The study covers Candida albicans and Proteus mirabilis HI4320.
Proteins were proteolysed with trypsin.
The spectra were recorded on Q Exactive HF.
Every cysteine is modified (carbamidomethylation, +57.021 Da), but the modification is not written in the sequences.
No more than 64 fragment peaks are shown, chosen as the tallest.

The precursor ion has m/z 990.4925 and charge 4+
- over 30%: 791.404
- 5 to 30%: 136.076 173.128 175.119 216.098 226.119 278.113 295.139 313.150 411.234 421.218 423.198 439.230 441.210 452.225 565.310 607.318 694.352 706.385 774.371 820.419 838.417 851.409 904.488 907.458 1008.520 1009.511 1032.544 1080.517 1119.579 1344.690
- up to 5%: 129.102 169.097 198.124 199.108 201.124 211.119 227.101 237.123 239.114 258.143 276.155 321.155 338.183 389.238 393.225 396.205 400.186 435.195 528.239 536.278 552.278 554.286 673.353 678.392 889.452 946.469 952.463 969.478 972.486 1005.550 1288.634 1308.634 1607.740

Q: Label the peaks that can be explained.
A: 136.076: Y immonium, 169.097: internal-PA, 173.128: a2, 175.119: y1, 198.124: internal-QP-CO, 199.108: internal-TP, 201.124: b2, 211.119: internal-TH-CO, 216.098: internal-TN, 226.119: internal-QP, 227.101: internal-PE, 239.114: internal-TH, 278.113: internal-NY, 295.139: internal-PTN-H2O, 313.150: internal-PTN, 321.155: y2-NH3, 338.183: y2, 396.205: y6++, 411.234: a4, 421.218: b4-H2O, 435.195: y3-NH3, 439.230: b4, 441.210: internal-QPQS, 452.225: y3, 528.239: internal-PTNSQ, 536.278: b5, 565.310: y4, 607.318: b6, 678.392: a7, 694.352: y5, 706.385: b7, 774.371: y6-NH3, 791.404: y6, 851.409: y14++, 889.452: b9-H2O, 904.488: y7, 907.458: b9, 1008.520: b10, 1032.544: y8, 1119.579: y9, 1344.690: y11

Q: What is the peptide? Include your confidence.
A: TVTHPAVNSTPTNSQPVRPSWDNQPQSQLPELNYR
Confidence: 99%